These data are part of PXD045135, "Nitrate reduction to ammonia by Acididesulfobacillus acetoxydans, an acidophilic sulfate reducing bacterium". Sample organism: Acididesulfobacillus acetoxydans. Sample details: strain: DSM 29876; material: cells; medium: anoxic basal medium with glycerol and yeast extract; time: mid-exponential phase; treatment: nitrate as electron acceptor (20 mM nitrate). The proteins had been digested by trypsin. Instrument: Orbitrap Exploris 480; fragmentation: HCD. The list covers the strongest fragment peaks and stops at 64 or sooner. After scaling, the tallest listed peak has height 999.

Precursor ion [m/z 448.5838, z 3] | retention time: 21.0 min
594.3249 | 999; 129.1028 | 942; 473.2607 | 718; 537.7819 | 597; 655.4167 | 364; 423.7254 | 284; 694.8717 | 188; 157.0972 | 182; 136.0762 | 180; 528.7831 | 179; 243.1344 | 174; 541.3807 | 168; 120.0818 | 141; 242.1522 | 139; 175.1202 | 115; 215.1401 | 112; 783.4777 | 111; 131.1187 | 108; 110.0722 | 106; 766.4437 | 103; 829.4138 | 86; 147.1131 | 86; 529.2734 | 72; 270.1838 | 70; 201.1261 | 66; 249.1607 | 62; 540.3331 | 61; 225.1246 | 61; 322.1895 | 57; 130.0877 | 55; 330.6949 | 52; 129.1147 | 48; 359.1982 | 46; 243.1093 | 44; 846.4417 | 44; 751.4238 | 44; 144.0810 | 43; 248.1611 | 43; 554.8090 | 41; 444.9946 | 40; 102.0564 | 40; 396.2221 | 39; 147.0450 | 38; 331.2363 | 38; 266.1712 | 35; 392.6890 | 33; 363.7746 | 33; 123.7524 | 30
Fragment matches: y10++ = 594.3249, a2+ = 129.1028, y8++ = 473.2607, y9++ = 537.7819, y7++ = 423.7254, b2+ = 157.0972, y9-H2O++ = 528.7831, int. LE = 243.1344, y1+ = 175.1202, int. LE-CO = 215.1401, y7-NH3+ = 829.4138, y9-NH3++ = 529.2734, b3+ = 270.1838, int. SL = 201.1261, int. LE-H2O = 225.1246, y5++ = 330.6949, immonium R = 129.1147, y7+ = 846.4417, immonium E = 102.0564, y4++ = 266.1712
Candidate: GVLEVGEESLRR
Estimated confidence: 0.99
Chemical formula: C56H98N18O20 | Calculated monoisotopic mass: 1342.7205 Da | Precursor error: +6.8 ppm | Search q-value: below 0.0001 | Protein match: Na+/Pi-cotransporter protein (DEACI_1305, A0A8S0WF42) | Position in protein: 345-356 | Organism: Acididesulfobacillus acetoxydans | Observed mass: 1342.730 Da